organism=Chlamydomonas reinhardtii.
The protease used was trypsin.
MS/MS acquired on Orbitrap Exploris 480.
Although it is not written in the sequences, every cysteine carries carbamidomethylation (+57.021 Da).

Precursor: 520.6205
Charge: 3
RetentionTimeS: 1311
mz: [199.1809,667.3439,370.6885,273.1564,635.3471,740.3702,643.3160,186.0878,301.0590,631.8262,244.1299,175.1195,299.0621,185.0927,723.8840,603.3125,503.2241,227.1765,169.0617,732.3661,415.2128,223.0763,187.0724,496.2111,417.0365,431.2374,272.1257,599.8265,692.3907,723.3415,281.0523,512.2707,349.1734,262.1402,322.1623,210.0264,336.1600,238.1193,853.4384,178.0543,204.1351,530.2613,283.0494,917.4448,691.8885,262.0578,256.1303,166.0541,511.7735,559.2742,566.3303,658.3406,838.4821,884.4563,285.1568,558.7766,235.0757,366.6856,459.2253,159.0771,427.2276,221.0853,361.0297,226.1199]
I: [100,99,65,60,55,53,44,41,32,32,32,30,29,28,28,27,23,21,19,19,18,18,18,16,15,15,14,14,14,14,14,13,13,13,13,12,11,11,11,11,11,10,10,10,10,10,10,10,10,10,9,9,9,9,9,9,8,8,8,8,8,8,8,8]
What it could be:
- IIAGPEKKGAVM[+15.9949]SDK (very strong, 99%)
Chemical formula: C67H118N18O22S
Calculated mass: 1558.8389 Da
Matched intensity: 38%
Backbone bonds with an ion: 8 of 14
Measured neutral mass: 1558.840 Da
Fragment ions: 262.1402: y2; 349.1734: y3; 496.2111: y4; 723.3415: y7; 603.3125: y11^2+; 631.8262: y12^2+; 667.3439: y13^2+; 723.8840: y14^2+; 227.1765: b2; 244.1299: y2-18; 599.8265: y12-64^2+; 635.3471: y13-64^2+; 658.3406: y13-18^2+; 691.8885: y14-64^2+; 199.1809: a2; 226.1199: int. AGP; 692.3907: y14-64^2+ isotope